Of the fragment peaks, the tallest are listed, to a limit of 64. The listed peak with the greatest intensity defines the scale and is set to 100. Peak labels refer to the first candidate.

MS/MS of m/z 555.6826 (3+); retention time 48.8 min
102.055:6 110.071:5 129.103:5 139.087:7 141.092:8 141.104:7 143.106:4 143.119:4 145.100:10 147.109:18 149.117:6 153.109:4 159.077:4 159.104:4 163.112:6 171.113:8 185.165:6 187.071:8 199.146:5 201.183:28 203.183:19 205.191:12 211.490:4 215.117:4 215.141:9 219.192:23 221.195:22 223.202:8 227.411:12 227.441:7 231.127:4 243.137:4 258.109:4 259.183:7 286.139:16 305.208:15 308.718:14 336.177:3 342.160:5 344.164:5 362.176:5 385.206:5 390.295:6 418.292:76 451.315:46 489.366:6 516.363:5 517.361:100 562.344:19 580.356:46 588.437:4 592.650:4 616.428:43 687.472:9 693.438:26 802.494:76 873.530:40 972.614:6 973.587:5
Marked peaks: [(451.32, "y1 +K(itraq8)"), (580.36, "y2 +E"), (693.44, "y3 +I"), (418.29, "b1 +(itraq8)-L"), (517.36, "b2 +V"), (616.43, "b3 +V"), (687.47, "b4 +A"), (802.49, "b5 +D"), (873.53, "b6 +A"), (562.34, "y2-H2O"), (390.30, "a1"), (489.37, "a2"), (588.44, "a3"), (159.08, "int. AD-CO"), (171.11, "int. VA"), (187.07, "int. AD"), (258.11, "int. ADA"), (286.14, "int. VAD"), (385.21, "int. VVAD"), (102.06, "imm. E"), (305.21, "intact tag")]
Putative peptide: (itraq8)-LVVADAVIEK(itraq8)
Confidence: confident
Also possible: -
Mods: an iTRAQ 8-plex tag on the N-terminus and an iTRAQ 8-plex tag on K10
Elemental formula: C62[13C]14H133N17[15N]2O21
Calculated mass: 1664.0334 Da
Share of listed intensity explained: 64%
Source protein: Tryptophan--tRNA ligase, mitochondrial (WARS2, A0A8C2QQY8)
Location: 326-335
Organism: Capra hircus
Residues the ladder does not order: none

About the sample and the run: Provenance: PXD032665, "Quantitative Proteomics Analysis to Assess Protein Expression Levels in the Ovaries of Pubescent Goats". The sample under study is from Capra hircus. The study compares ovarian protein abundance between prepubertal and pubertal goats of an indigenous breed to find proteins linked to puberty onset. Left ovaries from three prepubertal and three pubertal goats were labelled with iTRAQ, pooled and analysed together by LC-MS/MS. Experimental condition: strain: Anhui white goat; material: ovary; itraq mix: prepubertal and pubertal ovaries. The peptides result from digestion with trypsin. Instrument for these spectra: Q Exactive HF.